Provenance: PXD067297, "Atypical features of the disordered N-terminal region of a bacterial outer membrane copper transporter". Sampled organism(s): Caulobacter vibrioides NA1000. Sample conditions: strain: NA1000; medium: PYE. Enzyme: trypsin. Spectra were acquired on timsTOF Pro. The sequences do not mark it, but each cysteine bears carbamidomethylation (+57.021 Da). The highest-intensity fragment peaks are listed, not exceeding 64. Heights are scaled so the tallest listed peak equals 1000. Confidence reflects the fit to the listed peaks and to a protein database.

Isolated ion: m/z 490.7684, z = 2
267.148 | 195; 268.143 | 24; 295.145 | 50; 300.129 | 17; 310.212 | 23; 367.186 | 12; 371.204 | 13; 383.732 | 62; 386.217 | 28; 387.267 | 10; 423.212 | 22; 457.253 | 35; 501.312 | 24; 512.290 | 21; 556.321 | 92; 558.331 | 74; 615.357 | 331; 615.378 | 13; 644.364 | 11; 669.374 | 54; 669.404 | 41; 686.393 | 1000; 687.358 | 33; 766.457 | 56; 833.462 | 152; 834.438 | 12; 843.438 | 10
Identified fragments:
267.148 a2
295.145 b2
300.129 int AGGN
387.267 y3
501.312 y4
558.331 y5
615.357 y6
669.374 y7-NH3
686.393 y7
833.462 y8
Ranked matches: {"FFAGGNVIR": "99%"}
Molecular formula: C46H69N13O11; Precursor mass error: -1.7 ppm; Cleavages seen: 6 of 8; Protein: Beta-barrel porin type 2 (CCNA_00162, A0A0H3C3X1); Protein positions: 104-112; Cleavage: one end was not made by the enzyme; Order not fixed by the main ion series: V7-R9